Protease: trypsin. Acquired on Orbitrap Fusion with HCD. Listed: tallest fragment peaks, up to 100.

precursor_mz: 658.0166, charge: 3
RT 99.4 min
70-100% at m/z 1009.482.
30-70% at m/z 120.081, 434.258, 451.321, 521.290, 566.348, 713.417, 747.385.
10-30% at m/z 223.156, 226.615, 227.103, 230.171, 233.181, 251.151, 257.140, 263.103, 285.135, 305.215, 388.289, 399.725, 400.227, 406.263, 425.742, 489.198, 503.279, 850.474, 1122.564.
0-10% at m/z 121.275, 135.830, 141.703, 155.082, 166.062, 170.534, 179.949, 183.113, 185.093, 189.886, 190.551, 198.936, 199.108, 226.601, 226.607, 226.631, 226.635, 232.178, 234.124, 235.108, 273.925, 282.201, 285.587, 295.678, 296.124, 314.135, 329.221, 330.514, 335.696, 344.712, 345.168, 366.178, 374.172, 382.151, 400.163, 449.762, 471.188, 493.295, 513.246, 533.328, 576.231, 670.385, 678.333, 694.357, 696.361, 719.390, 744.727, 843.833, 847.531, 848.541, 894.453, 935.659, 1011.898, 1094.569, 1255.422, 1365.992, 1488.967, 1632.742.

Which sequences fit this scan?
(+304.21)-ESPEFDLHFDK(+304.21) (99%)

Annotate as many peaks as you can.
ion	m/z
b(6)	1009.48
b(2)	521.29
y(3)	713.42
y(1)	451.32
b(1)	434.26
y(2)	566.35
b(4)	747.39
Imm-F	120.08
intact tag	305.22
internal LH	251.15
y(4) 2+	425.74
internal HF	285.14
internal PEFD	489.20
b(7)	1122.56
y(4)	850.47
internal PE	227.10
internal HF-CO	257.14
internal FD	263.10
a(1)	406.26
internal LH-CO	223.16
b(2)-H2O	503.28
a(4)	719.39
internal FD-CO	235.11
a(2)	493.30
internal PEF	374.17
a(7)	1094.57
internal HFD	400.16
internal PE-CO	199.11
internal SPE	314.14
b(5)	894.45
internal SP	185.09
internal DLH	366.18
internal FDLH	513.25
internal SPE-H2O	296.12

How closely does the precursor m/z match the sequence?
Error in ppm: +2.3 (calculated m/z 658.0151).

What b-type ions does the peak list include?
b1, b2, b4, b5, b6 and b7.

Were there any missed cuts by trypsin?
None were missed.